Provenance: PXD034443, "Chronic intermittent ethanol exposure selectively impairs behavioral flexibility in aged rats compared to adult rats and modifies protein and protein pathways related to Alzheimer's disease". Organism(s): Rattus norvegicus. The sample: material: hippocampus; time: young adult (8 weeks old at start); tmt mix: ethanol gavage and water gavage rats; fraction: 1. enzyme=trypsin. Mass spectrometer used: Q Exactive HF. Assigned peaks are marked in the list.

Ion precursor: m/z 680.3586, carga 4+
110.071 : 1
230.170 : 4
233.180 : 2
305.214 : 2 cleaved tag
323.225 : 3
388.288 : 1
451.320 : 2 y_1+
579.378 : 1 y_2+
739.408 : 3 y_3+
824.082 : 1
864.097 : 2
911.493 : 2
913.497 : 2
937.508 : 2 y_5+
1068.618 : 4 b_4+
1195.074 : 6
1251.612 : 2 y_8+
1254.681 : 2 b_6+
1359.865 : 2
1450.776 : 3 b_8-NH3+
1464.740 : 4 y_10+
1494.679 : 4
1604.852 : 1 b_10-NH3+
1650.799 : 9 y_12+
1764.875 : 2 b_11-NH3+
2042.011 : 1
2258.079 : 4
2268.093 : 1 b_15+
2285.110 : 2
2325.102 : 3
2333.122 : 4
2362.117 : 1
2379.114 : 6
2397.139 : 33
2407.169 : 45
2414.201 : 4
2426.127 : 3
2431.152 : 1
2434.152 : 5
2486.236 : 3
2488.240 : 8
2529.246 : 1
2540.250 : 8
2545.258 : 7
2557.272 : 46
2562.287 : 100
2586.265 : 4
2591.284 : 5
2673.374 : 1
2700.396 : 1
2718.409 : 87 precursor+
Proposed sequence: [+304.2071]-SEK[+304.2071]DGEGRPGC[+57.0215]PTC[+57.0215]QK[+304.2071]
Reliability: 0.90
PTMs: a TMTpro tag on the N-terminus, a TMTpro tag on K3, carbamidomethylation on C11, carbamidomethylation on C14 and a TMTpro tag on K16
Elemental formula: C94[13C]21H191N27[15N]6O37S2
Theoretical neutral mass: 2717.4047 Da
Error: +0.2 ppm
Intensity explained: 28%
Neutral mass: 2717.405 Da
Order taken from the database: S1-D4, G5-E6, G7-R8, P9-C11, P12-T13